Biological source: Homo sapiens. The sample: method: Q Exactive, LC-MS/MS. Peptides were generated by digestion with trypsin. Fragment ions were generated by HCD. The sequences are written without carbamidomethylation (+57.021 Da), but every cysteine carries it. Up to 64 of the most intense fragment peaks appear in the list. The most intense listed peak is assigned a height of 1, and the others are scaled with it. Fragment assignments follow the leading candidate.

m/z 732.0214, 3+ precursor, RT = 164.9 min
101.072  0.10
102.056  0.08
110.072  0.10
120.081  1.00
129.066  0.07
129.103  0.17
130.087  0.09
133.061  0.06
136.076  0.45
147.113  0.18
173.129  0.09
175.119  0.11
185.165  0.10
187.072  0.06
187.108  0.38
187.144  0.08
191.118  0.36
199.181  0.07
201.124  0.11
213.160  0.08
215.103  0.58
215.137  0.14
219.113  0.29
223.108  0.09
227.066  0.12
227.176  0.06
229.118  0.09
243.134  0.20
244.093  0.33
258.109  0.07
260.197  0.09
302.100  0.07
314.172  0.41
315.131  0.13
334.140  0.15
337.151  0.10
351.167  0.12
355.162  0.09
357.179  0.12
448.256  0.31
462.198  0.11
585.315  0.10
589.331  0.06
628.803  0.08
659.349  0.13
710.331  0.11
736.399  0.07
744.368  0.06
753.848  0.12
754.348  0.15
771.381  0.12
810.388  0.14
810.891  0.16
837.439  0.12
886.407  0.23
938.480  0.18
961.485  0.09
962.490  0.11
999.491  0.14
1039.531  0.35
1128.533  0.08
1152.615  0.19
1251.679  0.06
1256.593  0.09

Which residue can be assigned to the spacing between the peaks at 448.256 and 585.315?
Delta = 137.059; match: histidine (H) (residue mass 137.059).

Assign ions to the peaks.
| m/z | ion |
|---|---|
| 147.113 | y1 |
| 448.256 | y4 |
| 585.315 | y5 |
| 771.381 | y7 |
| 886.407 | y8 |
| 999.491 | y9 |
| 1128.533 | y10 |
| 1256.593 | y12 |
| 628.803 | y12^2 |
| 710.331 | y13^2 |
| 753.848 | y14^2 |
| 810.388 | y15^2 |
| 219.113 | b2 |
| 334.140 | b3 |
| 462.198 | b4 |
| 129.103 | y1-18 |
| 130.087 | y1-17 |
| 754.348 | y7-17 |
| 191.118 | a2 |
| 129.066 | int. GA |
| 173.129 | int. LS-28 |
| 187.072 | int. AN(deam) |
| 199.181 | int. IL-28 |
| 201.124 | int. LS |
| 215.137 | int. EL-28 |
| 227.176 | int. IL |
| 229.118 | int. LD |
| 243.134 | int. EL |
| 244.093 | int. N(deam)Q |
| 258.109 | int. GAE |
| 302.100 | int. DAD |
| 314.172 | int. AEL |
| 315.131 | int. AN(deam)Q |
| 357.179 | int. N(deam)QI |
| 101.072 | immonium Q |
| 102.056 | immonium E |
| 110.072 | immonium H |
| 120.081 | immonium F |
| 136.076 | immonium Y |
| 810.891 | y15^2+i |

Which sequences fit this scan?
1) FAN(deam)QILSYGAELDADHPGFK (confidence 95%)

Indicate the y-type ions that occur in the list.
y1, y4, y5, y7, y8, y9, y10, y12, y13, y14 and y15.

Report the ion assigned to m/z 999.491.
At m/z 999.491: y9, corresponding to the last 9 residues (LDADHPGFK), charge 1+.